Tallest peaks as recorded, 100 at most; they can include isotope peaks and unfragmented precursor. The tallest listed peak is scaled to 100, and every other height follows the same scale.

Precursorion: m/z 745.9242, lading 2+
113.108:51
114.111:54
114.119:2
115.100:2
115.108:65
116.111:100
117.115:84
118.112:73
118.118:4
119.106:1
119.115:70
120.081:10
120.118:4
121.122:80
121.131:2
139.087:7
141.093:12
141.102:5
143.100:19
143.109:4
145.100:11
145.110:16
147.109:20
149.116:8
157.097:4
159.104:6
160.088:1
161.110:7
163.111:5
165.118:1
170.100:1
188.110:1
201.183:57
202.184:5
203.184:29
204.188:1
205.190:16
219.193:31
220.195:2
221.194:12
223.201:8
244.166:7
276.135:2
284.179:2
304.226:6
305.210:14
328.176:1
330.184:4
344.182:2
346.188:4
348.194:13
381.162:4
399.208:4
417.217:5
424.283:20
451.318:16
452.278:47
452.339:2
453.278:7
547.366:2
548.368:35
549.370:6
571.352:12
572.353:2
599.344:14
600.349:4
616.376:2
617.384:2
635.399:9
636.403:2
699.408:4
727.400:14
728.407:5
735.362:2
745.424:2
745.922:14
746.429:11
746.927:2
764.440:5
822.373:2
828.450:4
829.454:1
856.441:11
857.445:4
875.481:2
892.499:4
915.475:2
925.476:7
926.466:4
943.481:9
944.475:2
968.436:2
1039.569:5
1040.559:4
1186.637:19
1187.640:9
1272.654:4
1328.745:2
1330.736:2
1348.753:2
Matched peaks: 451.318 y1 +K[+304.2054] | 548.368 y2 +P | 635.399 y3 +S | 764.440 y4 +E | 892.499 y5 +Q | 1039.569 y6 +F | 452.278 b1 +[+304.2054]-F | 599.344 b2 +F | 727.400 b3 +Q | 856.441 b4 +E | 943.481 b5 +S | 617.384 y3-18 | 746.429 y4-18 | 875.481 y5-17 | 925.476 b5-18 | 926.466 b5-17 | 424.283 a1 | 571.352 a2 | 699.408 a3 | 828.450 a4 | 745.922 parent^2 | 305.210 tag ion | 113.108 reporter | 114.111 reporter | 114.119 reporter | 115.108 reporter | 116.111 reporter | 117.115 reporter | 118.112 reporter | 118.118 reporter | 119.106 reporter | 119.115 reporter | 120.118 reporter | 121.122 reporter | 453.278 b1 iso1 | 549.370 y2 iso1 | 572.353 a2 iso1 | 600.349 b2 iso1 | 636.403 y3 iso1 | 728.407 b3 iso1 | 829.454 a4 iso1 | 857.445 b4 iso1
Candidate peptides:
1. [+304.2054]-FFQESPK[+304.2054] [very high]
Molecular formula: C56[13C]14H107N15[15N]2O18
Monoisotopic mass: 1489.8390 Da
Precursor error: -3.5 ppm
Backbone bonds with an ion: 6 of 6
From protein: Carboxyl-terminal-processing protease (MAE_26400, B0JIG4)
Taxon: Microcystis aeruginosa
Neutral mass: 1489.834 Da
Cleavage: one end was not made by the enzyme

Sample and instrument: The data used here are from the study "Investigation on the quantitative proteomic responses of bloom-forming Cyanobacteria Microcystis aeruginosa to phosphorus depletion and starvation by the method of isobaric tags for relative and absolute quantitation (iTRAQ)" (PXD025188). In terms of species, the sample is from Microcystis aeruginosa. Sample conditions: strain: FACHB-905; material: cells; medium: BG-11 with varied phosphorus; time: 7 days; mixed conditions: phosphorus 5.4 mg/L (2 replicates), 0.054 mg/L (3 replicates), 0 mg/L (3 replicates); fraction: SCX fraction 8. Protein cleavage by trypsin. The fragmentation method was HCD, and the measurements were made on Q Exactive HF.